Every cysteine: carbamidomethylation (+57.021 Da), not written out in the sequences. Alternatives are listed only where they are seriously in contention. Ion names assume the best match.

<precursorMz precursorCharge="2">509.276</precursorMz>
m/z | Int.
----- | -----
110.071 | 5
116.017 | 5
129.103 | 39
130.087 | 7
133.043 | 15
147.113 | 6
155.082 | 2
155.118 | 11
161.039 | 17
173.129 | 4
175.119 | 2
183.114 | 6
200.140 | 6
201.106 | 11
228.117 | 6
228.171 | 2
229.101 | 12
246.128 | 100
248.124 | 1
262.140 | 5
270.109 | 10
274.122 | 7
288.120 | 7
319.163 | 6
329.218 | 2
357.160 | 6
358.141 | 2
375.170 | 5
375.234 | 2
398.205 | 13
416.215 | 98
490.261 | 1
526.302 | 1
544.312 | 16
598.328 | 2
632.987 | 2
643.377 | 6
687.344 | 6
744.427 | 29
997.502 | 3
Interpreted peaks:
y1 +K 147.113
y2 +D 262.140
y3 +G 319.163
y4 +P 416.215
y5 +K 544.312
y6 +V 643.377
y7 +T 744.427
b2 +CI 274.122
b3 +T 375.170
y1-H2O 129.103
y1-NH3 130.087
y4-H2O 398.205
y5-H2O 526.302
b3-H2O 357.160
a1 133.043
a2 246.128
internal PG 155.082
internal VK 228.171
internal PGD 270.109
internal TVK 329.218
Leading candidate: CITVKPGDK - 99%
Modifications: only the fixed ones
Formula: C43H76N12O14S
Theoretical neutral mass: 1016.5325 Da
Backbone bonds with an ion: 7 of 8
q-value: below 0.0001
Protein: L-ascorbate 6-phosphate lactonase (ulaG, A0A0B7GSZ2)
Position in protein: 170-178
Neutral mass: 1016.537 Da

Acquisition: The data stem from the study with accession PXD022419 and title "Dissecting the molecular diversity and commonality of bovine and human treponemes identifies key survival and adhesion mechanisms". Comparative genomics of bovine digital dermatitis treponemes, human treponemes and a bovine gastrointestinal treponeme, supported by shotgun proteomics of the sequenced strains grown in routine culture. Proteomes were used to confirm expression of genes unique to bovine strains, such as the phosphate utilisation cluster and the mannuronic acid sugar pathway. Conditions of this sample: material: cell pellet. Cleaved with trypsin. Source instrument: Q Exactive.